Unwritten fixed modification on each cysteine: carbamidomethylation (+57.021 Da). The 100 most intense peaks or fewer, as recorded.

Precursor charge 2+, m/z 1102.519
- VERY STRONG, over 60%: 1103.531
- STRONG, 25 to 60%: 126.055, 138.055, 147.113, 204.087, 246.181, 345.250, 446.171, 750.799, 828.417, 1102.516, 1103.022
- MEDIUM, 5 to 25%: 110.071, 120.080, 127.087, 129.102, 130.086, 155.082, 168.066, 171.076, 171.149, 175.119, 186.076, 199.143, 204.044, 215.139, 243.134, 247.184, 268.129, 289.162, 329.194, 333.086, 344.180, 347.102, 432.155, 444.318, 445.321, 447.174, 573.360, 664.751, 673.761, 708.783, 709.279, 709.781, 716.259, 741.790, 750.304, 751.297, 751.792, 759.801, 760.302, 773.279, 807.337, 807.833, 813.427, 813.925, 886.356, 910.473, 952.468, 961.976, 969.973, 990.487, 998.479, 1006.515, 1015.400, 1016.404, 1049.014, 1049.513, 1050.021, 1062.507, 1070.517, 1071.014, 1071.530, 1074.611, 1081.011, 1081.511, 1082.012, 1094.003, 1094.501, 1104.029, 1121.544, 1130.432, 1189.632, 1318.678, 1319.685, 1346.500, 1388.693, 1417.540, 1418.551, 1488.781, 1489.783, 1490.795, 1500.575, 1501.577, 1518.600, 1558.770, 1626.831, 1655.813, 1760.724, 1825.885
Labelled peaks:
- y1 +K, 147.11
- y2 +V, 246.18
- y3 +V, 345.25
- y4 +V, 444.32
- y5 +E, 573.36
- y10, 1074.61
- y11 +D, 1189.63
- y12 +E, 1318.68
- y14 +GI, 1488.78
- y15++ +H, 813.43
- b1 +(carb)-C, 204.04
- b2 +E, 333.09
- b3 +V, 432.16
- b6 +M(ox)HG, 773.28
- b7 +I, 886.36
- b8 +E, 1015.40
- b9 +D, 1130.43
- b11 +SE, 1346.50
- b11++, 673.76
- b12 +A, 1417.54
- b12++, 709.28
- b13 +T, 1518.60
- b13++, 759.80
- b15 +LE, 1760.72
- y1-H2O, 129.10
- y1-NH3, 130.09
- b11-H2O++, 664.75
- b13-H2O, 1500.58
- b13-H2O++, 750.80
- b14-H2O++, 807.34
- parent-CH4SO++, 1070.52
- parent-NH3++, 1094.00
- parent++, 1102.52
- internal TLE, 344.18
- imm H, 110.07
- y2 iso1, 247.18
- y4 iso1, 445.32
- b12++ iso1, 709.78
- b13-H2O++ iso1, 751.30
- b13-H2O++ iso2, 751.79
- b13++ iso1, 760.30
- b14-H2O++ iso1, 807.83
- y15++ iso1, 813.93
- b8 iso1, 1016.40
- parent-CH4SO++ iso1, 1071.01
- parent-NH3++ iso1, 1094.50
- parent++ iso1, 1103.02
- parent++ iso2, 1103.53
- parent++ iso3, 1104.03
- y12 iso1, 1319.69
- b12 iso1, 1418.55
- y14 iso1, 1489.78
- y14 iso2, 1490.80
- b13-H2O iso1, 1501.58
Proposed sequence: (carb)-CEVM(ox)HGIEDSEATLEVVVK [tentative]

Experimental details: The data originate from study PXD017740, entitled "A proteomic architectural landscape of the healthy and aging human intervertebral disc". The sample derives from Homo sapiens. The sample: material: intervertebral disc; extract: 4M guanidine hydrochloride extract, tryptic peptides; fraction: high pH reversed-phase fraction 2. Peptides were produced with trypsin as the protease. Instrument: Orbitrap Fusion Lumos (fragmentation by HCD).